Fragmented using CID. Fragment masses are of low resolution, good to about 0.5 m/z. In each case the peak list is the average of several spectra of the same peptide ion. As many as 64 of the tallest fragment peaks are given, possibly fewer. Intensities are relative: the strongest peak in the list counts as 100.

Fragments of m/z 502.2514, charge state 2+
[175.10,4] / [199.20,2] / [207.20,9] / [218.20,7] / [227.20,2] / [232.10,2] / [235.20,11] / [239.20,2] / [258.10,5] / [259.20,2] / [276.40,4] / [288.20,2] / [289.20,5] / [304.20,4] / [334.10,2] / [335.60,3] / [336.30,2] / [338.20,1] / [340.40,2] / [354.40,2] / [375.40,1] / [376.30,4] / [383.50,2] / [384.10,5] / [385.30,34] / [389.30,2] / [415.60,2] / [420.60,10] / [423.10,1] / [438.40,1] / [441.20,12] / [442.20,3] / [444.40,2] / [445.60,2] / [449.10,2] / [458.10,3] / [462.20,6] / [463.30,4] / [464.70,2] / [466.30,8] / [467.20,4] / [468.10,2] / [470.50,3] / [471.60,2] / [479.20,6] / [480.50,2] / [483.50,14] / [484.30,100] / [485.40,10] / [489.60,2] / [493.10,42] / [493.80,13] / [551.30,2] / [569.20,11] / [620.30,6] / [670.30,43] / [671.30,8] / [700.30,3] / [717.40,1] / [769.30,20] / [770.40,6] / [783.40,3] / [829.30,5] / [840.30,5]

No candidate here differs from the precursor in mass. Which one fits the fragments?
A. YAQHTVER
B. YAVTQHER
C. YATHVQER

Candidate B. For the b and y ions, the match counts are 10 for A, 15 for B and 11 for C.

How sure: almost certain, 99%
Assigned peaks:
175.10,y1
304.20,y2
441.20,y3
569.20,y4
670.30,y5
335.60,y5 2+
769.30,y6
385.30,y6 2+
840.30,y7
420.60,y7 2+
235.20,b2
334.10,b3
700.30,b6
829.30,b7
493.10,precursor-H2O 2+
442.20,y3 M+1
671.30,y5 M+1
770.40,y6 M+1